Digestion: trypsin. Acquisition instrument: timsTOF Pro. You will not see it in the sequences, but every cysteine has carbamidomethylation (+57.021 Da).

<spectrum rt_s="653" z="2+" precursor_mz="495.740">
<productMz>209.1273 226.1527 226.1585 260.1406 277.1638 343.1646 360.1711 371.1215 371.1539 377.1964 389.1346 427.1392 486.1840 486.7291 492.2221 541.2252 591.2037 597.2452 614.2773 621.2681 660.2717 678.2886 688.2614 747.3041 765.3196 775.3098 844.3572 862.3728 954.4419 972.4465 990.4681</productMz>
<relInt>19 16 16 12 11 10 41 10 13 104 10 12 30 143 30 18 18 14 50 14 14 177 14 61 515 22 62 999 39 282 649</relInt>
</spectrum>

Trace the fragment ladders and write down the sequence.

The precursor m/z of 495.740 at charge 2+ translates to a neutral mass of 989.465 Da.

y series (read from the C-terminus; start 19.018, water plus a proton):
y(n) 377.1964: +358.1786 = a stretch that the mass alone does not identify
y(n) 492.2221: +115.0257 = D
y(n) 621.2681: +129.0460 = E
y(n) 678.2886: +57.0205 = G
y(n) 765.3196: +87.0310 = S
y(n) 862.3728: +97.0532 = P
Remaining mass between the last y ion and MH+: 128.10 = K

b ladder (N-terminus first), start = proton (1.007):
b2 226.1527: +225.1454 = a gap consistent with K + P
b(n) 614.2773: +388.1246 = a stretch that the mass alone does not identify
From the end of the b ladder to the whole peptide (MH+, less water): 358.18 = a stretch that the mass alone does not identify

Result: KPSGED{358.1786}, incomplete where a mass is shown.

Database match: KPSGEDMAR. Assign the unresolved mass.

MAR accounts for the 358.1786 gap (calc. 358.179).
The peptide's calculated mass is 989.460 Da.

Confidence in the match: confident, 99%
What each peak is:
- y8, 862.3728
- parent, 990.4681
- y7, 765.3196
- y6, 678.2886
- parent-H2O++, 486.7291
- y3, 377.1964
- y8-H2O, 844.3572
- y7-H2O, 747.3041
- b6, 614.2773
- y3-NH3, 360.1711
- y4, 492.2221
- int(PSGED), 486.1840
- b2-NH3, 209.1273
- b2, 226.1527
- y6-H2O, 660.2717
- y5, 621.2681
- b6-NH3, 597.2452
- int(PSGE), 371.1539